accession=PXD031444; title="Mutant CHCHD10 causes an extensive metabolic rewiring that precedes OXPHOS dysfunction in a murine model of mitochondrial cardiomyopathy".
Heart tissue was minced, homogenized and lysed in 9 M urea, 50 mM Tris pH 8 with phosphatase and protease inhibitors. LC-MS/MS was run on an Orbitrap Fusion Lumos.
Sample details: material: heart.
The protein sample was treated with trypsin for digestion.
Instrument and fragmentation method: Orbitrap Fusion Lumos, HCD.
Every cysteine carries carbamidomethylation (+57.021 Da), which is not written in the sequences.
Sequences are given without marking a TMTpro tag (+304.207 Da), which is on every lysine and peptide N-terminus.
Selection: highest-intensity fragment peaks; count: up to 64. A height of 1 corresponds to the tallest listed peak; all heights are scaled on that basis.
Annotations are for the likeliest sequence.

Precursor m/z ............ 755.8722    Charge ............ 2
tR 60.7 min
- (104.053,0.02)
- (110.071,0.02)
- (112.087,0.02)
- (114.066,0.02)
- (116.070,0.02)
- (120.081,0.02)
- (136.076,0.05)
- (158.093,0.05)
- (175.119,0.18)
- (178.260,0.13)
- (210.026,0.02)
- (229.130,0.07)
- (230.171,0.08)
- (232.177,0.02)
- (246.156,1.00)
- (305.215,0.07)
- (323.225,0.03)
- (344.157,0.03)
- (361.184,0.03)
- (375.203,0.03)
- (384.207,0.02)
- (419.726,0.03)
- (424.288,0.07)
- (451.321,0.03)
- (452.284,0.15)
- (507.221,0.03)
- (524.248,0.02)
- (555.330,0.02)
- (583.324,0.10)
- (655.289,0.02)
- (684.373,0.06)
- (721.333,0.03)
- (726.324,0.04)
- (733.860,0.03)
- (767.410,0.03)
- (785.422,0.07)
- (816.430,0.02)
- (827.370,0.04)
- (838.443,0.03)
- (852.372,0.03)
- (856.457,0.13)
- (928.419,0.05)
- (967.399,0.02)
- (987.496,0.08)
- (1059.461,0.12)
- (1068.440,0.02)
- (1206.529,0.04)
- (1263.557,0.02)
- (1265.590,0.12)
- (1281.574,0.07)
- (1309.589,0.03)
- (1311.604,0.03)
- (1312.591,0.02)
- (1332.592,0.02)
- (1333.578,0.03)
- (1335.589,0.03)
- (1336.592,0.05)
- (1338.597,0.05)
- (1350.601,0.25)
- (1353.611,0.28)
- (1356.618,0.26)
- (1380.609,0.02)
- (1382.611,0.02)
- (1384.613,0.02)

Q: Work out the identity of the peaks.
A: 175.119 y1 +R, 246.156 y2 +A, 361.184 y3 +D, 524.248 y4 +Y, 655.289 y5 +M, 726.324 y6 +A, 827.370 y7 +T, 928.419 y8 +T, 1059.461 y9 +M, 452.284 b1 +F, 583.324 b2 +M, 684.373 b3 +T, 785.422 b4 +T, 856.457 b5 +A, 987.496 b6 +M, 1265.590 b8 +YD, 158.093 y1-NH3, 229.130 y2-NH3, 344.157 y3-NH3, 507.221 y4-NH3, 767.410 b4-H2O, 838.443 b5-H2O, 424.288 a1, 555.330 a2, 104.053 M immonium, 112.087 R-NH3 immonium, 120.081 F immonium, 136.076 Y immonium, 305.215 tag ion

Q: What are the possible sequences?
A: {"FMTTAMYDAR": "99%"}

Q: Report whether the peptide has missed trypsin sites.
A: No missed cleavages.

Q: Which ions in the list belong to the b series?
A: b1, b2, b3, b4, b5, b6 and b8.